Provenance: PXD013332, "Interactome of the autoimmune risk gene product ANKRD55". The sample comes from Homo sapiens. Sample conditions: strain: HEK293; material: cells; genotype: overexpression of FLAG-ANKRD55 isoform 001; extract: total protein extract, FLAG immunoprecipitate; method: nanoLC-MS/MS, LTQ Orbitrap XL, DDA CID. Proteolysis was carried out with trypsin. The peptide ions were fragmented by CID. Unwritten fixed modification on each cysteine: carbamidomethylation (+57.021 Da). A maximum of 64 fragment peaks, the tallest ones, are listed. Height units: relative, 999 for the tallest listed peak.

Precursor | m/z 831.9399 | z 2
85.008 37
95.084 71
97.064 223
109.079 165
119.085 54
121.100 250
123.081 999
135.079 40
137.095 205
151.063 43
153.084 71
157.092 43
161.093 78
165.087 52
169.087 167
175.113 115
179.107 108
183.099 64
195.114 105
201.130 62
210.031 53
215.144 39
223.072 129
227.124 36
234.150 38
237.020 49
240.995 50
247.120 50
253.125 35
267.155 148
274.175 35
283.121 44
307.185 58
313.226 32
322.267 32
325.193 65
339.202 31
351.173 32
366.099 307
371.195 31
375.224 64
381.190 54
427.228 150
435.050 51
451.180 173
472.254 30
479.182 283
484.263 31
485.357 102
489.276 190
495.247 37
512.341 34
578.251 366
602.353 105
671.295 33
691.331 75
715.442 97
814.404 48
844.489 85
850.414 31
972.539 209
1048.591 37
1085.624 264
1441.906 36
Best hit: DLHPDLEGQLKELR
Assignment confidence: toss-up
Neutral mass: 1661.865 Da
Matched peaks:
85.008 37 none
95.084 71 none
97.064 223 none
109.079 165 none
119.085 54 none
121.100 250 none
123.081 999 none
135.079 40 none
137.095 205 none
151.063 43 none
153.084 71 none
157.092 43 none
161.093 78 none
165.087 52 none
169.087 167 none
175.113 115 none
179.107 108 none
183.099 64 none
195.114 105 none
201.130 62 none
210.031 53 none
215.144 39 none
223.072 129 none
227.124 36 none
234.150 38 none
237.020 49 none
240.995 50 none
247.120 50 none
253.125 35 none
267.155 148 none
274.175 35 none
283.121 44 none
307.185 58 none
313.226 32 none
322.267 32 none
325.193 65 none
339.202 31 none
351.173 32 none
366.099 307 none
371.195 31 none
375.224 64 none
381.190 54 none
427.228 150 none
435.050 51 none
451.180 173 none
472.254 30 none
479.182 283 none
484.263 31 none
485.357 102 none
489.276 190 none
495.247 37 none
512.341 34 none
578.251 366 b5
602.353 105 none
671.295 33 none
691.331 75 b6
715.442 97 none
814.404 48 none
844.489 85 none
850.414 31 none
972.539 209 y8
1048.591 37 none
1085.624 264 y9
1441.906 36 none